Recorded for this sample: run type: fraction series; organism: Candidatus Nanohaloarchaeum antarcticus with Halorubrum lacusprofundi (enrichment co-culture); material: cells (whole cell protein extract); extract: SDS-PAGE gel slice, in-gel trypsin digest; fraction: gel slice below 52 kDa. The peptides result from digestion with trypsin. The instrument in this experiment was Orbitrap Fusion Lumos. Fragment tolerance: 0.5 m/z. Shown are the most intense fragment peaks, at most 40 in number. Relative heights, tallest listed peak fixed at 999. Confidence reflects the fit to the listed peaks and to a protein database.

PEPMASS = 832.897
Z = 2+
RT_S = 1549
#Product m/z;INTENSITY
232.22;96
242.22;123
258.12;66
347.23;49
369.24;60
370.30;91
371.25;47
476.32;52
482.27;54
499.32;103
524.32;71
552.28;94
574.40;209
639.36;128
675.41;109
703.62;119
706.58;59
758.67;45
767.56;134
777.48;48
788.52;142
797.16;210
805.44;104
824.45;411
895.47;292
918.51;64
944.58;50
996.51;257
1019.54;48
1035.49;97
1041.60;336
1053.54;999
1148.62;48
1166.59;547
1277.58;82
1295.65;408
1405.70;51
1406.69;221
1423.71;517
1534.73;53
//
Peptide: IQQELGTAGQYEDGR (prob. 99%)
Mods: none; Chemical formula: C69H109N21O27; Backbone bonds with an ion: 11 of 14; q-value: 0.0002; Observed mass: 1663.779 Da; Order taken from the database: I1-Q2, G9-Q10, G14-R15
Annotation: 232.22 y2+ +GR; 347.23 y3+ +D; 476.32 y4+ +E; 639.36 y5+ +Y; 824.45 y7+ +GQ; 895.47 y8+ +A; 996.51 y9+ +T; 1053.54 y10+ +G; 1166.59 y11+ +L; 1295.65 y12+ +E; 1423.71 y13+ +Q; 242.22 b2+ +IQ; 370.30 b3+ +Q; 499.32 b4+ +E; 1035.49 y10-H2O+; 1148.62 y11-H2O+; 1277.58 y12-H2O+; 1406.69 y13-NH3+; 703.62 y13-H2O++; 1534.73 y14-NH3+; 482.27 b4-NH3+; 767.56 y14-H2O++ or y6+